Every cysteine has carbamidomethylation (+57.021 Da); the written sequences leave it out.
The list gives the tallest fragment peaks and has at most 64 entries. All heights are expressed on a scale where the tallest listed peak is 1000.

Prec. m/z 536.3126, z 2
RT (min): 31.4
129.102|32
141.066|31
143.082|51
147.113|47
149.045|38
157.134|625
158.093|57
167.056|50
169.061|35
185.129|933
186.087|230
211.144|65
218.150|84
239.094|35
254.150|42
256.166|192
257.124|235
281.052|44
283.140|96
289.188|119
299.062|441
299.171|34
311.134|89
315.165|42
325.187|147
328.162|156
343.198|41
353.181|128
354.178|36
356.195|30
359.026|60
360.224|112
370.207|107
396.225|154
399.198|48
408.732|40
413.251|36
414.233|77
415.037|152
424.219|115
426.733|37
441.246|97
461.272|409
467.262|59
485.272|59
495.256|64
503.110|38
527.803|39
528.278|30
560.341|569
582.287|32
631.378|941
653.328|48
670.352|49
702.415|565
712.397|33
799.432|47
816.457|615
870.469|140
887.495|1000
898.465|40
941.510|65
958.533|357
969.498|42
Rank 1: LAANAAVTAAAK 99%
Modified residues: none | Mass error: +2.1 ppm | Intensity explained: 80% | Cleavages seen: 11 of 11 | From protein: Receptor expression-enhancing protein 2 (REEP2, Q9BRK0) | Location: 128-139 | Protein's organism: Homo sapiens | Neutral mass: 1070.611 Da | Order not shown by the fragments: none
Matched peaks:
mz,ion
129.102,y1-H2O
143.082,internal-AA
147.113,y1
157.134,a2
158.093,internal-AN-CO
185.129,b2
186.087,internal-AN
218.150,y2
256.166,b3
257.124,internal-AAN
289.188,y3
315.165,internal-TAAA
328.162,internal-AANA
343.198,y4-NH3
353.181,b4-NH3
356.195,internal-NAAV
360.224,y4
370.207,b4
408.732,y9++
413.251,a5
424.219,b5-NH3
441.246,b5
461.272,y5
495.256,b6-NH3
527.803,p-NH3++
560.341,y6
631.378,y7
702.415,y8
712.397,b8
799.432,y9-NH3
816.457,y9
870.469,y10-NH3
887.495,y10
941.510,y11-NH3
958.533,y11

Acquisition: Organism(s): Homo sapiens. Fragmented using HCD.